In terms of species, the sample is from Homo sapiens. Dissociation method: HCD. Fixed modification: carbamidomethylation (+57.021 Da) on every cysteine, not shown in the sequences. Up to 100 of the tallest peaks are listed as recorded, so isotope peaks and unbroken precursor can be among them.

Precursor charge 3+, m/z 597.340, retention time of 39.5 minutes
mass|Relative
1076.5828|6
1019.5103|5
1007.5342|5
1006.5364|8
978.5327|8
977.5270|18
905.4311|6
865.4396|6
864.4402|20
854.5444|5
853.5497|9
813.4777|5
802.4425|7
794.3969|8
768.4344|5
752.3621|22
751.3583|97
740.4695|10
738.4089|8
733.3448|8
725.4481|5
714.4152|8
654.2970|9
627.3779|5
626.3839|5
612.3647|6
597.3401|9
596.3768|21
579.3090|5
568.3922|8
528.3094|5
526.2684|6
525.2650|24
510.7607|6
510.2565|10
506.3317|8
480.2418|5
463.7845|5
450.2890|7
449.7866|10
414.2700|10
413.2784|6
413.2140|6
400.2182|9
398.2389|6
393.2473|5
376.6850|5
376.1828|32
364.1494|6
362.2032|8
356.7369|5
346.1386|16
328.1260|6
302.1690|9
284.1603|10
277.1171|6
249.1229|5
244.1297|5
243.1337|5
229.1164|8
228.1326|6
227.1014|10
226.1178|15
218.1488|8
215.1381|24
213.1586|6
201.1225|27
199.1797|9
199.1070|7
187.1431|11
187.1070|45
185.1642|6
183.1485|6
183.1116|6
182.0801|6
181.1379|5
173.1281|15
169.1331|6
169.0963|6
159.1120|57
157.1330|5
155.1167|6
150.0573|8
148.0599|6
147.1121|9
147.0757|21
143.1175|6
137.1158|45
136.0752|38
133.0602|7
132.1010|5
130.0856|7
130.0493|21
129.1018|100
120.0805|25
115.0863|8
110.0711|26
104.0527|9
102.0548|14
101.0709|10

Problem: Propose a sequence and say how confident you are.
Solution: SVKVGDKVLLPEYGGTK
Est. probability: 0.99
Lower-ranked matches: none found

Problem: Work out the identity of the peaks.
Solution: 147.1121: y1, 362.2032: y4, 525.2650: y5, 654.2970: y6, 751.3583: y7, 376.1828: y7²⁺, 864.4402: y8, 977.5270: y9, 1076.5828: y10, 738.4089: y14²⁺, 802.4425: y15²⁺, 187.1070: b2, 414.2700: b4, 714.4152: b7, 813.4777: b8, 463.7845: b9²⁺, 129.1018: y1-H2O, 130.0856: y1-NH3, 733.3448: y7-H2O, 169.0963: b2-H2O, 398.2389: b8-H2O²⁺, 159.1120: a2, 597.3401: precursor³⁺, 400.2182: int. KVGD, 102.0548: immonium E, 136.0752: immonium Y, 376.6850: y7²⁺ M+1, 526.2684: y5 M+1, 752.3621: y7 M+1, 865.4396: y8 M+1, 978.5327: y9 M+1